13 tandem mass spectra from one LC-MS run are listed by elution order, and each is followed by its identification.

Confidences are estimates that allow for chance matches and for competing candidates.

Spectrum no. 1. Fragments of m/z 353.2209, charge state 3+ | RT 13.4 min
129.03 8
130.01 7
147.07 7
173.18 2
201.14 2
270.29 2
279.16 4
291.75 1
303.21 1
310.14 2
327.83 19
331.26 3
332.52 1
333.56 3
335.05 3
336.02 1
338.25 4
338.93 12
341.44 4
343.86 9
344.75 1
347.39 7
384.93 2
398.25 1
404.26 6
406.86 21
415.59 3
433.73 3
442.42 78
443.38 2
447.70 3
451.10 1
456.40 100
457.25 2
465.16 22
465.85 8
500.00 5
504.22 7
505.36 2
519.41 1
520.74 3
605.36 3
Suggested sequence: RLLRDTGVK (0.99)
PTMs: none
Protein match: Protein IolH (iolH, P42418)
Species: Bacillus subtilis
Precursor neutral mass: 1056.641 Da
Peak assignments: y1+ 147.07 | y4+ 404.26 | y6++ 338.25 | b5++ 327.83 | b7++ 406.86 | b8++ 456.40 | y8-H2O++ 442.42 | a1+ or y1-H2O+ 129.03

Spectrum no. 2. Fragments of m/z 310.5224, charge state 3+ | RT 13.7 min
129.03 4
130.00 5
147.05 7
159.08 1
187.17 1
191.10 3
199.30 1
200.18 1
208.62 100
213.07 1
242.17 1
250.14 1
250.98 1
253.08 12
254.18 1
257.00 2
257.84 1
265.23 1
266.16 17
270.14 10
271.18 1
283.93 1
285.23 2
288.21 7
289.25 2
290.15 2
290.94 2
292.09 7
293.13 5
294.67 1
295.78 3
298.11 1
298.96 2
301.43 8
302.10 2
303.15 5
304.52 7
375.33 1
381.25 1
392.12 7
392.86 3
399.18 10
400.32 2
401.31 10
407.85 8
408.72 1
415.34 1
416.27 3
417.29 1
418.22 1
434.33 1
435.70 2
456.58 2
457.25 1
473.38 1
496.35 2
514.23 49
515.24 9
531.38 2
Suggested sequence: RLEDLRK (0.99)
PTMs: none
Protein match: Pyruvate carboxylase (pyc, Q9KWU4)
Species: Bacillus subtilis
Precursor neutral mass: 928.545 Da
Peak assignments: y1+ 147.05 | y2+ 303.15 | y3+ 416.27 | y3++ 208.62 | y4++ 266.16 | b2+ 270.14 | b3+ 399.18 | b4+ 514.23 | b6++ 392.12 | y1-NH3+ 130.00 | b2-NH3+ 253.08 | b3+ isotope 400.32 | y3+ isotope 417.29 | b4+ isotope 515.24

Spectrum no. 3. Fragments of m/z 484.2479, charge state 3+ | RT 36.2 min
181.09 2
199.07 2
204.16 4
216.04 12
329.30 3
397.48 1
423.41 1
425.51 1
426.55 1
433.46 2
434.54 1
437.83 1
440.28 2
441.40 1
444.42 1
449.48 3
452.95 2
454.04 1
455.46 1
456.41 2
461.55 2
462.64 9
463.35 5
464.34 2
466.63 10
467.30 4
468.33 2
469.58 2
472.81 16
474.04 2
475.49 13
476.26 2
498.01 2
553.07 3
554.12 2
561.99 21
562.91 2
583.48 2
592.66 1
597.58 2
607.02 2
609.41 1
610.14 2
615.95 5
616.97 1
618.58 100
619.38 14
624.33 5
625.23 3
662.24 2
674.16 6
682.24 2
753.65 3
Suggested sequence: SQLQEYVQRDGK (0.99)
PTMs: none
Protein match: Ribonuclease 3 (rnc, P51833)
Species: Bacillus subtilis
Precursor neutral mass: 1449.722 Da
Peak assignments: y2+ 204.16 | y4+ 475.49 | y7++ 433.46 | y9++ 561.99 | y10++ 618.58 | b2+ 216.04 | b3+ 329.30 | b10++ 624.33 | b4-NH3+ 440.28

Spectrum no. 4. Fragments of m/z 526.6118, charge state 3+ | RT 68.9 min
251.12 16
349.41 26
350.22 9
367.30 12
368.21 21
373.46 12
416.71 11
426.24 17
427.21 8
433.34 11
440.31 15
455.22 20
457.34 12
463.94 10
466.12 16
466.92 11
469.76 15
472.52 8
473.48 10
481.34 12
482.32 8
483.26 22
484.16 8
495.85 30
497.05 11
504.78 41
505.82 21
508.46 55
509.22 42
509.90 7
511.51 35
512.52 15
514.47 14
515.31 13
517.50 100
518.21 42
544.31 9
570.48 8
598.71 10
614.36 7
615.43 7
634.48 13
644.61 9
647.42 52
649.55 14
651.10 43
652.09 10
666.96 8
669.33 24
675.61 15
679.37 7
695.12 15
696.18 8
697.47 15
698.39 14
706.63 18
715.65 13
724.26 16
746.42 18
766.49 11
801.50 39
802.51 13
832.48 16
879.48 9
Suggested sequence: QIGTVAVYVEDQQK (0.90)
PTMs: none
Protein match: Uncharacterized protein YetH (yetH, O31535)
Species: Bacillus subtilis
Precursor neutral mass: 1576.814 Da
Peak assignments: y4+ 518.21 | y5+ 647.42 | y6+ 746.42 | y7++ 455.22 | y8++ 504.78 | b6+ 570.48 | b8+ 832.48 | b8++ 416.71 | b5-H2O+ 481.34 | b7+ or y12++ 669.33

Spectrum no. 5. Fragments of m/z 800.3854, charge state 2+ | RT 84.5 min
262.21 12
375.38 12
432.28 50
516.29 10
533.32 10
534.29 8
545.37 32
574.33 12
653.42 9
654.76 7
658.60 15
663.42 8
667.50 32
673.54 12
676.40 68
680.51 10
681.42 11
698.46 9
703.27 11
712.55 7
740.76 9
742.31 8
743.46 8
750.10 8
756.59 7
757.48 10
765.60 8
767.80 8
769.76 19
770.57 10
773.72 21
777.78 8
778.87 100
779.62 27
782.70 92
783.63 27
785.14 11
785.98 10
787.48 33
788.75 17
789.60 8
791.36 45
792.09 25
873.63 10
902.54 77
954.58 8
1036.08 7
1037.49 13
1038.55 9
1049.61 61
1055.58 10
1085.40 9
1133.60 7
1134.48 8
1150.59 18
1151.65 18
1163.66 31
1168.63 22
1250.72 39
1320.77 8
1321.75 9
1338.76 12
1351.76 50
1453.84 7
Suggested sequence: TFTSNFDNQIGLDK (0.99)
PTMs: none
Protein match: Uncharacterized metallophosphoesterase-like protein YydB (yydB, Q45600)
Species: Bacillus subtilis
Precursor neutral mass: 1598.756 Da
Peak assignments: y2+ 262.21 | y3+ 375.38 | y4+ 432.28 | y5+ 545.37 | y6+ 673.54 | y7+ 787.48 | y8+ 902.54 | y9+ 1049.61 | y10+ 1163.66 | y11+ 1250.72 | y12+ 1351.76 | y12++ 676.40 | y13++ 750.10 | b6+ 698.46 | b9+ 1055.58 | b10+ 1168.63 | b12+ 1338.76 | b13+ 1453.84 | b5-H2O+ 533.32 | b6-H2O+ 680.51 | b6-NH3+ 681.42 | b9-H2O+ 1037.49 | b10-H2O+ 1150.59 | b12-H2O+ 1320.77 | b12-NH3+ 1321.75 | precursor-H2O++ 791.36 | b9-H2O+ isotope 1038.55

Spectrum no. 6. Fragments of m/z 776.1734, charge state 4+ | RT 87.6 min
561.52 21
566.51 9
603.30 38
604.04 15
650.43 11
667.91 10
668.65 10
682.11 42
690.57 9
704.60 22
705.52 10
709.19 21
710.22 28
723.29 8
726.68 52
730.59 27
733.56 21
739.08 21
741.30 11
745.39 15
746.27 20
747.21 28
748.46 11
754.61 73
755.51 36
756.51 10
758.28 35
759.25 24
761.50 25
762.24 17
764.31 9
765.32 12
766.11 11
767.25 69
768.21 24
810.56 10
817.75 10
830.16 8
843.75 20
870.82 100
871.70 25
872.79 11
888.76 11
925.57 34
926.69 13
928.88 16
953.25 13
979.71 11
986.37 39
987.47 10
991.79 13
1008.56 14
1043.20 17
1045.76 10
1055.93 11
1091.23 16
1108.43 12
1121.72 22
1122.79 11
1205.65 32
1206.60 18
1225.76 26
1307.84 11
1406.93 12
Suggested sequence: LTLRVVQDGNEHPIIGLDNEALSTRNVK (0.99)
PTMs: none
Protein match: NAD kinase 2 (nadK2, O34934)
Species: Bacillus subtilis
Precursor neutral mass: 3100.664 Da
Peak assignments: y6+ 704.60 | y8+ 888.76 | y16++ 870.82 | y20+++ 726.68 | b7+ 810.56 | b8+ 925.57 | b11+ 1225.76 | b12++ 682.11 | b13++ 730.59 | b15++ 843.75 | b17++ 928.88 | b18++ 986.37 | b19++ 1043.20 | y10++ or b5-NH3+ 566.51 | y6+ isotope 705.52 | b8+ isotope 926.69

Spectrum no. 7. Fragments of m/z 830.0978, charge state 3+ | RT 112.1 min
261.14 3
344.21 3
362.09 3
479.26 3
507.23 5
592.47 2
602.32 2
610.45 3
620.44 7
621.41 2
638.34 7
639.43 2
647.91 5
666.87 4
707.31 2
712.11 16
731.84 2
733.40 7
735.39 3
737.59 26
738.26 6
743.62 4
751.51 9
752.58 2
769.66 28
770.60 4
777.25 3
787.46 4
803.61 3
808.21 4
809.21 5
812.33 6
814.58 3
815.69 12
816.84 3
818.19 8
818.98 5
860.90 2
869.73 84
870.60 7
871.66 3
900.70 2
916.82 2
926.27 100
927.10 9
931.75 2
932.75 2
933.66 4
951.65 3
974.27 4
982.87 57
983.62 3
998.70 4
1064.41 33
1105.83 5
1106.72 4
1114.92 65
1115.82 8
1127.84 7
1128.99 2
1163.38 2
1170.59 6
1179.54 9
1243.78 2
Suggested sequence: METYILSLDQGTTSSRAILFNK (0.90)
PTMs: none
Protein match: Glycerol kinase (glpK, P18157)
Species: Bacillus subtilis
Precursor neutral mass: 2487.272 Da
Peak assignments: y12++ 647.91 | y13++ 712.11 | y14++ 769.66 | y16++ 869.73 | y17++ 926.27 | y18++ 982.87 | y19++ 1064.41 | y21++ 1179.54 | b3+ 362.09 | b5+ 638.34 | b6+ 751.51 | b8+ 951.65 | y20-H2O+++ 737.59 | b6-H2O+ 733.40 | y20++ or b20++ 1114.92 | b5+ isotope 639.43 | b6+ isotope 752.58

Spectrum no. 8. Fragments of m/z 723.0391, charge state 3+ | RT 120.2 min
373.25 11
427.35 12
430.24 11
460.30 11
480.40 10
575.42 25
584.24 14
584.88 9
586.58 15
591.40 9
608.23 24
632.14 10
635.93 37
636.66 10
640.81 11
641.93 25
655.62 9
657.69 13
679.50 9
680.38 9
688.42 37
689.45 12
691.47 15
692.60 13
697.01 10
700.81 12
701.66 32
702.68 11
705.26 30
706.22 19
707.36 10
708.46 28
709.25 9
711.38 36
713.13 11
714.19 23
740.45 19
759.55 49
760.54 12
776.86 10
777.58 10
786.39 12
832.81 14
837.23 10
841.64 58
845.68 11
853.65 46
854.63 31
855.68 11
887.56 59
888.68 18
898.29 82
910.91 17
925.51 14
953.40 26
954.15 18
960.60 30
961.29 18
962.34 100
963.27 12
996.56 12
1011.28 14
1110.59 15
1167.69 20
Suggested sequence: EGYQTFQAANGLQALDIVTK (0.99)
PTMs: none
Protein match: Sporulation initiation phosphotransferase F (spo0F, P06628)
Species: Bacillus subtilis
Precursor neutral mass: 2166.095 Da
Peak assignments: y5+ 575.42 | y6+ 688.42 | y7+ 759.55 | y8+ 887.56 | y11++ 586.58 | y13++ 657.69 | b8+ 925.51 | b9+ 996.56 | b10+ 1110.59 | b11+ 1167.69 | b11++ 584.24 | b12++ 640.81 | b14++ 740.45 | b18++ 960.60 | b6-H2O+ 708.46 | y4+ or b4-H2O+ 460.30 | y16++ or b16-H2O++ 845.68 | y6+ isotope 689.45 | y7+ isotope 760.54 | y8+ isotope 888.68

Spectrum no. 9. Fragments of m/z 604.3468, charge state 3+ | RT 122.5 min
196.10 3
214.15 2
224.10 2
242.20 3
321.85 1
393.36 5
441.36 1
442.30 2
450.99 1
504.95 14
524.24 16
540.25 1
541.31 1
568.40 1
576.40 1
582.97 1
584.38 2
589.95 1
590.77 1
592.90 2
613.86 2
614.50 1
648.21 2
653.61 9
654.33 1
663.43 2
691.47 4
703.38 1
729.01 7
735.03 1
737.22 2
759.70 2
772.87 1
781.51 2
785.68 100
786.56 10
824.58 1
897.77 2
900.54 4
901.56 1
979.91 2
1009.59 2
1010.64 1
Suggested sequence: QLPFVRGLDPLWIEK (0.90)
PTMs: none
Protein match: Cytochrome c oxidase subunit 1 (ctaD, P24010)
Species: Bacillus subtilis
Precursor neutral mass: 1810.019 Da
Peak assignments: y6++ 393.36 | y7+ 900.54 | y11++ 663.43 | y13+++ 524.24 | b2+ 242.20 | b2-H2O+ 224.10 | b9-H2O++ 504.95 | y13++ or y6+ 785.68 | y7+ isotope 901.56

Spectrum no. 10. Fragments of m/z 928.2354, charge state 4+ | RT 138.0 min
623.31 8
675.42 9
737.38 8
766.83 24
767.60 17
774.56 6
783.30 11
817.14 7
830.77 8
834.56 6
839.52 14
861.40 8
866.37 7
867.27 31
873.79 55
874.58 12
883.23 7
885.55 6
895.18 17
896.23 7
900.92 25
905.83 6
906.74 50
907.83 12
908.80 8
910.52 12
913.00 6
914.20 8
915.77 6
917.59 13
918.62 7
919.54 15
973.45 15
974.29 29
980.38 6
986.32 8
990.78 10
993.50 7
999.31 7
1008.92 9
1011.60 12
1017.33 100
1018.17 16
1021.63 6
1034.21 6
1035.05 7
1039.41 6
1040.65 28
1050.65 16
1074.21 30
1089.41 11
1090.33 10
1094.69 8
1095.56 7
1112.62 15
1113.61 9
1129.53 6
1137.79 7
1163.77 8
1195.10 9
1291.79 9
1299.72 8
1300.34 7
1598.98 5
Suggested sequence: VTVEYYGAQTPLNQLSSINVPEARMLVITPYDK (0.90)
PTMs: none
Protein match: Ribosome-recycling factor (frr, P81101)
Species: Bacillus subtilis
Precursor neutral mass: 3708.912 Da
Peak assignments: y5+ 623.31 | y13++ 766.83 | y17++ 973.45 | y18++ 1017.33 | y21++ 1195.10 | y22+++ 834.56 | y23++ 1299.72 | y23+++ 867.27 | b9+ 1011.60 | b10+ 1112.62 | b20++ 1089.41 | b6-H2O+ 737.38 | b9-H2O+ 993.50 | b17-H2O++ 917.59 | y15++ or b16-H2O++ 873.79 | y29+++ or b10-H2O+ 1094.69 | b10+ isotope 1113.61

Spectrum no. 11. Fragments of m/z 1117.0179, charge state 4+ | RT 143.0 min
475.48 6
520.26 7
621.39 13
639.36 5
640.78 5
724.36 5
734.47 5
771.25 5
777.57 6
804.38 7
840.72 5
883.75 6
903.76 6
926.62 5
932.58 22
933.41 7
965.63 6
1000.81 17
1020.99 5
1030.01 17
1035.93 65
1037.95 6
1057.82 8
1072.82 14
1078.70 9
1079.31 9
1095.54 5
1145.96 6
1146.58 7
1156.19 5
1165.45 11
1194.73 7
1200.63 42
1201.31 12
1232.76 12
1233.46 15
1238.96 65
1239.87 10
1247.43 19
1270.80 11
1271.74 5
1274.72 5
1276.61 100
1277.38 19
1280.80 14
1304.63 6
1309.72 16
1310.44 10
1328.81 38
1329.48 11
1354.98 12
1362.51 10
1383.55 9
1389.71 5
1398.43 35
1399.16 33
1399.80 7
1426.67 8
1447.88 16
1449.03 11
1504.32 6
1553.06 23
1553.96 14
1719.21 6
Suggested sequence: TSMYGVLDYSDEPLVSTDYNTNPHSAVIDGLTTMVMEDRK (0.90)
PTMs: none
Protein match: Glyceraldehyde-3-phosphate dehydrogenase 2 (gapB, O34425)
Species: Bacillus subtilis
Precursor neutral mass: 4464.042 Da
Peak assignments: y6+ 777.57 | y11+ 1280.80 | y16++ 883.75 | y18++ 1000.81 | y19++ 1057.82 | y21++ 1165.45 | y24++ 1354.98 | y24+++ 903.76 | y25++ 1398.43 | y25+++ 932.58 | y26++ 1447.88 | y27++ 1504.32 | y28++ 1553.06 | y28+++ 1035.93 | y29+++ 1078.70 | y32+++ 1200.63 | y33+++ 1238.96 | y34+++ 1276.61 | y35+++ 1309.72 | y38+++ 1426.67 | b6+ 639.36 | b11+ 1232.76 | y21-H2O++ 1156.19 | b6-H2O+ 621.39 | b7-H2O+ 734.47

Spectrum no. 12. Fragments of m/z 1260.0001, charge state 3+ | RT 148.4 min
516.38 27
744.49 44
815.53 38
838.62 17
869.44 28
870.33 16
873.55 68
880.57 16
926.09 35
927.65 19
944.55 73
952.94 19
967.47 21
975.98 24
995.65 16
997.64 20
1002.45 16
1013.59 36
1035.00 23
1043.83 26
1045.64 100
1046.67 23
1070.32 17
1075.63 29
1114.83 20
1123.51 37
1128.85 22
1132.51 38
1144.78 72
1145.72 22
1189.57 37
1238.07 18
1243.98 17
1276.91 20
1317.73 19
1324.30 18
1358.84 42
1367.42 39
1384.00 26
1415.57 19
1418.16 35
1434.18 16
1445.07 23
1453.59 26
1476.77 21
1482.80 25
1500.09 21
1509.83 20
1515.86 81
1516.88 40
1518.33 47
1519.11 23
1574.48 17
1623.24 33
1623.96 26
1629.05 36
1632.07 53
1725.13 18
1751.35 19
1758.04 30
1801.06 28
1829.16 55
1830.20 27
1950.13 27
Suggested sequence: LNGGAM[Oxidation]RVPTPNVSLVDLVAELNQEVTAEEVNAALK (0.90)
PTMs: oxidation on M6
Protein match: Glyceraldehyde-3-phosphate dehydrogenase 1 (gapA, P09124)
Species: Bacillus subtilis
Precursor neutral mass: 3776.978 Da
Peak assignments: y5+ 516.38 | y7+ 744.49 | y8+ 873.55 | y9+ 944.55 | y10+ 1045.64 | y11+ 1144.78 | y14+ 1515.86 | y15+ 1629.05 | y16+ 1758.04 | y17+ 1829.16 | y27++ 1434.18 | b8+ 815.53 | b10+ 1013.59 | b17++ 869.44 | b18++ 926.09 | b19+ 1950.13 | b19++ 975.98 | b21++ 1075.63 | b22++ 1132.51 | b23++ 1189.57 | b25++ 1317.73 | b26++ 1367.42 | b27++ 1418.16 | b28++ 1453.59 | b31++ 1632.07 | y9-NH3+ 927.65 | b10-H2O+ 995.65 | y10+ isotope 1046.67 | y11+ isotope 1145.72 | y14+ isotope 1516.88 | y17+ isotope 1830.20

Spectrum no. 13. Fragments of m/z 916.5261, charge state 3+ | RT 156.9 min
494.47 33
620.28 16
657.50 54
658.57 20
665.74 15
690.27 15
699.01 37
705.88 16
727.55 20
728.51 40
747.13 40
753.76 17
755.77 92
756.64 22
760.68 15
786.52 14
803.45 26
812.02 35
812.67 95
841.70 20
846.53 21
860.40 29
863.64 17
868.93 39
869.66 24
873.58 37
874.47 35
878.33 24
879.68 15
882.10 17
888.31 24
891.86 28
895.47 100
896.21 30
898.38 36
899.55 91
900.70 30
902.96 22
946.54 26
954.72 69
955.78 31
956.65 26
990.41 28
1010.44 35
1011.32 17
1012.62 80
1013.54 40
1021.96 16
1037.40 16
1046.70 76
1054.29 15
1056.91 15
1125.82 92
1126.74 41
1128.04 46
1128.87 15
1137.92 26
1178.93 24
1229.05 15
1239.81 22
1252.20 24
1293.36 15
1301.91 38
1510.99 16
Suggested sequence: IGVIESLLDKVDNLIIGGGLAYTFVK (0.90)
PTMs: none
Protein match: Phosphoglycerate kinase (pgk, P40924)
Species: Bacillus subtilis
Precursor neutral mass: 2746.556 Da
Peak assignments: y4+ 494.47 | y5+ 657.50 | y6+ 728.51 | y7+ 841.70 | y10+ 1012.62 | y11+ 1125.82 | y12++ 620.28 | y23++ 1239.81 | b13++ 699.01 | b14++ 755.77 | b15++ 812.02 | b16++ 868.93 | b22++ 1128.04 | b17-H2O++ 888.31 | b21-H2O++ 1037.40 | y5+ isotope 658.57 | y10+ isotope 1013.54 | y11+ isotope 1126.74

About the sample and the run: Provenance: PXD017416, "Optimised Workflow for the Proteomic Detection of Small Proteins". Species of origin: Bacillus subtilis subsp. subtilis str. 168. Recorded for this sample: strain: 168 trp+; material: cells; extract: Lys-C digest; method: LTQ Orbitrap Elite, CID. The peptide ions were fragmented by CID. Fragment m/z values are accurate only to about 0.5.